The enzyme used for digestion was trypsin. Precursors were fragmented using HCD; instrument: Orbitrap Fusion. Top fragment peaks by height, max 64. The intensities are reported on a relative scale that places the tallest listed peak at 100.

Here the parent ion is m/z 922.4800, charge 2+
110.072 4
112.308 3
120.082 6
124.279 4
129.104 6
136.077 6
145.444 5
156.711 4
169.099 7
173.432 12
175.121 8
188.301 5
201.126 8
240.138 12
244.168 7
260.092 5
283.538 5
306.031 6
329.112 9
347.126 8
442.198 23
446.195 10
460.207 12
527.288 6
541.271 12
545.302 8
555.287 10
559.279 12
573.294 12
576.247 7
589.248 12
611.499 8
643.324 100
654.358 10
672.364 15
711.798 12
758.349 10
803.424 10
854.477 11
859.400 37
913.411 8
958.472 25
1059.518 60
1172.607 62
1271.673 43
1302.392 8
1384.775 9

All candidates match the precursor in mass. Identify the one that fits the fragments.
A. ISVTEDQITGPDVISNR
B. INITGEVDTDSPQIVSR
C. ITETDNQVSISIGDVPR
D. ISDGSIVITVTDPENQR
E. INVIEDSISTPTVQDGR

D, which is ISDGSIVITVTDPENQR.

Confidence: fairly confident, 90%
Identified fragments:
643.324	y5
1172.607	y10
1059.518	y9
1271.673	y11
859.400	y7
958.472	y8
442.198	b5-H2O
672.364	b7
573.294	b6
460.207	b5
654.358	b7-H2O
555.287	b6-H2O
758.349	y6
201.126	b2
175.121	y1
545.302	a6
347.126	int(SDGS)
260.092	int(SDG)